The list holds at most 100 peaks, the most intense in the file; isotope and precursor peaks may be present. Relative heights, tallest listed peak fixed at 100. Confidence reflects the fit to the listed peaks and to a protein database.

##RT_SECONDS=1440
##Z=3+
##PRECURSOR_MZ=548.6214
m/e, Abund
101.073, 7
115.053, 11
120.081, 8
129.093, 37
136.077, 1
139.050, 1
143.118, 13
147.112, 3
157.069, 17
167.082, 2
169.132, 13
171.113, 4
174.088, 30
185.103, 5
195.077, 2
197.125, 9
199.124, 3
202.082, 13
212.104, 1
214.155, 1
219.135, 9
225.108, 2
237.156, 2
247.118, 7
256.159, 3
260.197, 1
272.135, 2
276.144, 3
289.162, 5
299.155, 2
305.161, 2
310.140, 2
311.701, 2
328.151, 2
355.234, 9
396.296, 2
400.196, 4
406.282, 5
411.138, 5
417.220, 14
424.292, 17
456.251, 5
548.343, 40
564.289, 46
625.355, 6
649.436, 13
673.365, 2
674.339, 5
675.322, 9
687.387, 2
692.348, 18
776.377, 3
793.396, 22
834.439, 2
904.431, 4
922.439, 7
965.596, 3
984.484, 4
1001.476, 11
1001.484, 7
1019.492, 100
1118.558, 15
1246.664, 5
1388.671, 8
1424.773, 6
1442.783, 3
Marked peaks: y8 = 1019.492, y4 = 564.289, a2 = 174.088, y6 = 793.396, y5 = 692.348, internal PVKV = 424.292, y9 = 1118.558, y3 = 417.220, b2 = 202.082, y8-H2O = 1001.476, y5-NH3 = 675.322, immonium F = 120.081, y7 = 922.439, y12-H2O = 1424.773, y10 = 1246.664, y2 = 289.162, y7-H2O = 904.431, y3-NH3 = 400.196, y12 = 1442.783, y2-NH3 = 272.135, internal PET = 328.151, internal PET-H2O = 310.140, y11++ = 673.365, b8-NH3 = 834.439
Ranked matches:
* NSPVKVPETQFQNR (99%)
Calculated mass: 1642.8427 Da
Error: -0.2 ppm
Matched intensity: 55%
Precursor neutral mass: 1642.842 Da

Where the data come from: Species: Acipenser baerii. The digesting enzyme was trypsin. Source instrument: Orbitrap Exploris 480.